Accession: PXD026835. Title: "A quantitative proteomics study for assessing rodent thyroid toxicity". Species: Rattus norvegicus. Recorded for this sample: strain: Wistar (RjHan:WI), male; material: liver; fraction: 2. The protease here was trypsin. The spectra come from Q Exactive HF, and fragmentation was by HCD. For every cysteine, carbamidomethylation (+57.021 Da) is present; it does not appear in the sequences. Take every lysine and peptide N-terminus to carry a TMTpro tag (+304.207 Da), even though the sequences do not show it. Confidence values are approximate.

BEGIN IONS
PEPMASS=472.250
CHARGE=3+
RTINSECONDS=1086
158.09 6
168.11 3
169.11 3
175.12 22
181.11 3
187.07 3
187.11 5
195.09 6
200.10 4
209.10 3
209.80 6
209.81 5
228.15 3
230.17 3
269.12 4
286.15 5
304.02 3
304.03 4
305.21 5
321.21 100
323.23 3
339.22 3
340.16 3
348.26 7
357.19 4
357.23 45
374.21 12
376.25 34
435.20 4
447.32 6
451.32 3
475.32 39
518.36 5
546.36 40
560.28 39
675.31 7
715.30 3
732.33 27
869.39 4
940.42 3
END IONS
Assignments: y1-NH3 at 158.09; y1 at 175.12; internal-AH-CO at 181.11; internal-GE at 187.07; internal-HG at 195.09; internal-AQ at 200.10; internal-AH at 209.10; y2-NH3 at 286.15; intact tag at 305.21; a1 at 348.26; y3-NH3 at 357.19; y3 at 374.21; b1 at 376.25; y8++ at 435.20; a2 at 447.32; b2 at 475.32; a3 at 518.36; b3 at 546.36; y5 at 560.28; y6 at 675.31; y7-NH3 at 715.30; y7 at 732.33; y8 at 869.39; y9 at 940.42
Peptide matches:
* AVAHGDGEAQR	firm
Protein: Fatty acid synthase (Fasn, P12785) | Taxon: Rattus norvegicus | Neutral mass: 1413.728 Da | Order not fixed by the main ion series: G7-E8, A9-Q10